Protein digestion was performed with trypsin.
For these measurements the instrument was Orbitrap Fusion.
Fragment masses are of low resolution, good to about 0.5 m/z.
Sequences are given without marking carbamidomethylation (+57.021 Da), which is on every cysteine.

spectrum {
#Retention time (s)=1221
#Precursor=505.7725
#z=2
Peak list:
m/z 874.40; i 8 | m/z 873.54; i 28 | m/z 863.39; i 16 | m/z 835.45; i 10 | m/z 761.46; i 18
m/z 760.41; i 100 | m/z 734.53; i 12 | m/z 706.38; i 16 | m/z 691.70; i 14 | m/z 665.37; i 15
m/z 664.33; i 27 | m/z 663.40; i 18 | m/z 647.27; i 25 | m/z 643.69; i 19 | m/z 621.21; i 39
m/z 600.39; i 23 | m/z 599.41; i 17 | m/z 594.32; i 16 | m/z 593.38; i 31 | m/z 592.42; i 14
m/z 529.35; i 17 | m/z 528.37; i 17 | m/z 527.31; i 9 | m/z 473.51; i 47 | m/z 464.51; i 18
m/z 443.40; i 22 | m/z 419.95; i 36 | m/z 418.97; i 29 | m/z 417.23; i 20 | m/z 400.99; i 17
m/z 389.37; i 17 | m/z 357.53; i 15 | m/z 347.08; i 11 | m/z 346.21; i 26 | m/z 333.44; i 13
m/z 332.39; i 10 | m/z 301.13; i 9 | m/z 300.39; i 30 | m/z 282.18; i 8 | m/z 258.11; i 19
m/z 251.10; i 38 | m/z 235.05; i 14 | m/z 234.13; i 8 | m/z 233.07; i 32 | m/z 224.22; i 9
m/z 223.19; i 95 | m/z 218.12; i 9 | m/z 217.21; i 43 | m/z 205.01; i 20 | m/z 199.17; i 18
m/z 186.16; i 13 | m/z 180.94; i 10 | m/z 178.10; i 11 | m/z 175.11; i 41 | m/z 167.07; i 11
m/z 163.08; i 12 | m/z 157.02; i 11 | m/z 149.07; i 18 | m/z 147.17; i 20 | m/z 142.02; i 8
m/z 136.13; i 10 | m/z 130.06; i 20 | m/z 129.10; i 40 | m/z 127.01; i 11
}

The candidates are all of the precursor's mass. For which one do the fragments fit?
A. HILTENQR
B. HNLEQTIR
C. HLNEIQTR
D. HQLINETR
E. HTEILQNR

A, that is, HILTENQR. Matched ions (b and y): 9 for A, 4 for B, 5 for C, 3 for D and 6 for E.

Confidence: 99%
Labelled peaks:
y1	175.11
a2	223.19
b2-H2O or b4++	233.07
b2	251.10
b3-H2O	346.21
y3	417.23
y5	647.27
y6	760.41
y6 isotope	761.46
y7	873.54
y7 isotope	874.40